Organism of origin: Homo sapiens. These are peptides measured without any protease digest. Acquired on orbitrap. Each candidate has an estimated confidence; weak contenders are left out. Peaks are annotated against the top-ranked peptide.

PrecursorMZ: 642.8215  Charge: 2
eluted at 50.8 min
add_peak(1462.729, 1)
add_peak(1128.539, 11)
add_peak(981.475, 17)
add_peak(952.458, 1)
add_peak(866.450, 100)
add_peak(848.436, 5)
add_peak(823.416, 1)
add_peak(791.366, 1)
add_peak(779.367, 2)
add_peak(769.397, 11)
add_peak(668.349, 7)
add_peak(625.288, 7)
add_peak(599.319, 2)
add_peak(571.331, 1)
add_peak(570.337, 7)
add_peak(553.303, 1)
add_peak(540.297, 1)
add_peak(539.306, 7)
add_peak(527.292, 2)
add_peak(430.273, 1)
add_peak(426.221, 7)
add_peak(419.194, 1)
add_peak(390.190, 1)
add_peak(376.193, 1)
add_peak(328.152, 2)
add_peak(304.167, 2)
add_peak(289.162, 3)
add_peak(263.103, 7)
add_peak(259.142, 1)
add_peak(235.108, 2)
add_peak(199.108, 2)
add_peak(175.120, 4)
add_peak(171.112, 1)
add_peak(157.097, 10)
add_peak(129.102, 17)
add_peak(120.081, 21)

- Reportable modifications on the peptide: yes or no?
  The answer is no.

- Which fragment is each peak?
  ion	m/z
immonium F	120.081
a2	129.102
b2	157.097
int. PT-CO	171.112
y1	175.120
int. PT	199.108
int. FD-CO	235.108
int. FD	263.103
y2	289.162
b3	304.167
int. PTE	328.152
y6-H2O++	376.193
b4	419.194
y3	426.221
y4	539.306
y5	668.349
y6	769.397
y7-H2O	848.436
y7	866.450
y8	981.475
y9	1128.539

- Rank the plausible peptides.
  GVFDPTEIHNR (99%)

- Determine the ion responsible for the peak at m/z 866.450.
  The peak at m/z 866.450 is assigned to y7, which represents the last 7 residues (PTEIHNR), charge 1+.

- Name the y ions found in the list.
  y1, y2, y3, y4, y5, y6, y7, y8 and y9.

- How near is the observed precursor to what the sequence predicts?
  Expected m/z 642.8202; deviation +2.0 ppm.